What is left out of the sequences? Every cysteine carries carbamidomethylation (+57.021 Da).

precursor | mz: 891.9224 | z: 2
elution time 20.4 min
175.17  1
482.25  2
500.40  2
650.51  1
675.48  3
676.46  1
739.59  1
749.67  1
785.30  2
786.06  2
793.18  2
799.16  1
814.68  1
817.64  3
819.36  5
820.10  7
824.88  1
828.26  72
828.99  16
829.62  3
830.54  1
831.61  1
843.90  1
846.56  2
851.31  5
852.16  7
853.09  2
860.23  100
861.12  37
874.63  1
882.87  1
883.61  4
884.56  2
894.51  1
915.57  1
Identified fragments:
y6-H2O 675.48
Candidate: RGGPGGPPGPLM[+15.9949]EQM[+15.9949]GGR
Assignment confidence: 90%
Also possible: none close
Theoretical neutral mass: 1781.8301 Da
Precursor error: +0.1 ppm
Share of listed intensity explained: 1%
Backbone bonds with an ion: 0 of 17
Source protein: RNA-binding protein EWS (EWSR1, Q01844)
Measured neutral mass: 1781.830 Da
Stretches of unproven order: R1-R18

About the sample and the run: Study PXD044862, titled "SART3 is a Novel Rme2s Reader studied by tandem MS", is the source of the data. Sample origin: Homo sapiens. The sample: strain: HEK293T; material: cells; extract: GFP-Trap immunoprecipitation. Protease for the digest: trypsin. The peptide ions were fragmented by HCD; the mass spectrometer was Orbitrap Fusion. Fragment m/z values are accurate only to about 0.5.